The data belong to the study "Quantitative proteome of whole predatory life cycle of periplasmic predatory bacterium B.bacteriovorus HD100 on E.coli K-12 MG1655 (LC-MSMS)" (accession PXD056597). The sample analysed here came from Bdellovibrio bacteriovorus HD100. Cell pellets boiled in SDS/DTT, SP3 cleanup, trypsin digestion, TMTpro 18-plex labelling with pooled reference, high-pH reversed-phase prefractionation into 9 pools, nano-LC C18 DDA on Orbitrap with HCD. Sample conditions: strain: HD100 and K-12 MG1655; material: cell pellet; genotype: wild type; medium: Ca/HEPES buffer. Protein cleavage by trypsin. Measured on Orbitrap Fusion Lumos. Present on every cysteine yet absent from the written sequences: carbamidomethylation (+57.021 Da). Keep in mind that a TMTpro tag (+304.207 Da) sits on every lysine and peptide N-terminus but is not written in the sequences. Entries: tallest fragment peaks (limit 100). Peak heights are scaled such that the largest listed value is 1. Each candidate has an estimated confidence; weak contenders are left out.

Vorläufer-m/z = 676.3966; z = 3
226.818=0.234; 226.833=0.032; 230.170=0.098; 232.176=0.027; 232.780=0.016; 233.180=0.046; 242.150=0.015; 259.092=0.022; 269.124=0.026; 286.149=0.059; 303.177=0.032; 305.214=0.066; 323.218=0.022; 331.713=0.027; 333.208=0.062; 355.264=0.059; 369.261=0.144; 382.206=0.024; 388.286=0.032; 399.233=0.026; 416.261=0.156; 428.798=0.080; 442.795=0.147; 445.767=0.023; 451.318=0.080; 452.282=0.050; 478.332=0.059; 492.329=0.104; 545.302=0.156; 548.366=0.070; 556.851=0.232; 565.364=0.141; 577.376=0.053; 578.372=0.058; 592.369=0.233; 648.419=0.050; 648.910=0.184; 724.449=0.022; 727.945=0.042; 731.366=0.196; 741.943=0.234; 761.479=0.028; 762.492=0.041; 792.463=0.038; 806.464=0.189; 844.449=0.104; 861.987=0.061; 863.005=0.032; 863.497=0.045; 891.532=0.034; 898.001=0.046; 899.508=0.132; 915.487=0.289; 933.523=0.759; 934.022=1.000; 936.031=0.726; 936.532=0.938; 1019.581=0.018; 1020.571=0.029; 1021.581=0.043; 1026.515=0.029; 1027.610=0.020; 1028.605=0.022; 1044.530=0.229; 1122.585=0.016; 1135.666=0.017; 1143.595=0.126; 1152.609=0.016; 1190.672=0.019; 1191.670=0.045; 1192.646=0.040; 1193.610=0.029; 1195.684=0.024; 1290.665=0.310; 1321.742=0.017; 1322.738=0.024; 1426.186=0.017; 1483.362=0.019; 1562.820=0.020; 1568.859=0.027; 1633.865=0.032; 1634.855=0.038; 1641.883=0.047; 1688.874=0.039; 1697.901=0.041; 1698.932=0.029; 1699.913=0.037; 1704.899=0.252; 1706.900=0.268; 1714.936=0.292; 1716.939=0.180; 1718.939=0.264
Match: KFVEALGEELQR
Match probability: 99%
Modifications: only the fixed ones
Formula: C79[13C]14H153N19[15N]4O26
Monoisotopic mass: 2026.1708 Da
Precursor error: -1.4 ppm
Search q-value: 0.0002
Source protein: Cytochrome c domain-containing protein (Bd1159, Q6MNS8)
Observed mass: 2026.168 Da
Fragment matches: y2 = 303.177, y3 = 416.261, y4 = 545.302, y6 = 731.366, y7 = 844.449, y8 = 915.487, y9 = 1044.530, y10 = 1143.595, y11 = 1290.665, b1++ = 369.261, b2++ = 442.795, b3++ = 492.329, b4++ = 556.851, b5++ = 592.369, b6++ = 648.910, b8++ = 741.943, b9++ = 806.464, b10++ = 863.005, y2-NH3 = 286.149, y3-NH3 = 399.233, y9-H2O = 1026.515, internal-ALG = 242.150, tag ion = 305.214